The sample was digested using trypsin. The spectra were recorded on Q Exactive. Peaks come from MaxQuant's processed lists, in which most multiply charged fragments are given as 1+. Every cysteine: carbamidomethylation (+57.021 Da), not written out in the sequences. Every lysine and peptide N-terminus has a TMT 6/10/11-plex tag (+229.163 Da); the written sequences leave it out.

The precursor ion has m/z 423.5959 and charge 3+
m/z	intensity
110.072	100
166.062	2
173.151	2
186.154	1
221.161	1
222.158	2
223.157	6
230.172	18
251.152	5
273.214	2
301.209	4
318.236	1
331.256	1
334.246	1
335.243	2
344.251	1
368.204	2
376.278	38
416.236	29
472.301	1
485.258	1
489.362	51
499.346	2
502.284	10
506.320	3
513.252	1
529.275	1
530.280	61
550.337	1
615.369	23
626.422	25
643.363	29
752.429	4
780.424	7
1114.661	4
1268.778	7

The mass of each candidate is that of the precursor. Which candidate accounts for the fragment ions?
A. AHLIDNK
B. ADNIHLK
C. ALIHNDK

B fits best. b and y ions that find a matching peak: 2 for A, 8 for B and 2 for C.

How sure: 98%
Assignments:
110.072,imm. H
223.157,internal IH-CO
230.172,intact tag
251.152,internal IH
273.214,a(1)
301.209,b(1)
376.278,y(1)
416.236,b(2)
489.362,y(2)
502.284,a(3)
513.252,b(3)-NH3
530.280,b(3)
615.369,a(4)
626.422,y(3)
643.363,b(4)
752.429,a(5)
780.424,b(5)
1268.778,parent